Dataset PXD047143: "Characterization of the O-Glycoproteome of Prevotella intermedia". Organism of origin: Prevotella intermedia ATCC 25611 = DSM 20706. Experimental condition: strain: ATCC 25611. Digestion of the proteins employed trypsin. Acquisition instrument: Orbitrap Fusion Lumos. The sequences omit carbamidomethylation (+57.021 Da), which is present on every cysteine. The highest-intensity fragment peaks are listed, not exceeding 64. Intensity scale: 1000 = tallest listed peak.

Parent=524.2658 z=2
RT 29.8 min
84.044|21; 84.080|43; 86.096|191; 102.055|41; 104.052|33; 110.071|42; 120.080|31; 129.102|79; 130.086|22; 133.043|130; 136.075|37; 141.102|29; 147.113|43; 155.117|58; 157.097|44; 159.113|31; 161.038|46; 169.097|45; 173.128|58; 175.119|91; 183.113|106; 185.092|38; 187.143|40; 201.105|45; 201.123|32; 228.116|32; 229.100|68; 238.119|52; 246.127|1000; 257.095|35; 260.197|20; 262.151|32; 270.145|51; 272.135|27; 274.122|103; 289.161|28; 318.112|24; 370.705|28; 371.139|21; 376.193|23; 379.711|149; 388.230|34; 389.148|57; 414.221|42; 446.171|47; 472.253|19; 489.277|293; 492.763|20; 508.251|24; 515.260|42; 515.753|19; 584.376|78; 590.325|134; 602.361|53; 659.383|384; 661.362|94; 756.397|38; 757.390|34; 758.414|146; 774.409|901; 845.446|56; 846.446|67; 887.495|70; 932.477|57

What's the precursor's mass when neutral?
1046.517 Da, calculated as (m/z − 1.00728) × 2.

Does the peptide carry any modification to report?
No.

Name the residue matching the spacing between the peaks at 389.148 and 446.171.
The two peaks differ by 57.023; this matches glycine (G), residue mass 57.021.

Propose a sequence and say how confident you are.
CIDGITVNR
Chance of being right: 99%

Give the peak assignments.
86.096 = Imm-L/I, 133.043 = a1, 175.119 = y1, 246.127 = a2, 272.135 = y2-NH3, 274.122 = b2, 289.161 = y2, 371.139 = b3-H2O, 388.230 = y3, 389.148 = b3, 446.171 = b4, 472.253 = y4-NH3, 489.277 = y4, 515.260 = p-H2O²⁺, 515.753 = p-NH3²⁺, 602.361 = y5, 659.383 = y6, 756.397 = y7-H2O, 757.390 = y7-NH3, 774.409 = y7, 887.495 = y8
Likely co-fragmented peptide: LSSPATLNSR (2+, m/z 523.28): 201.123 = b2, 262.151 = y2, 376.193 = y3, 590.325 = y5, 661.362 = y6, 758.414 = y7, 845.446 = y8, 932.477 = y9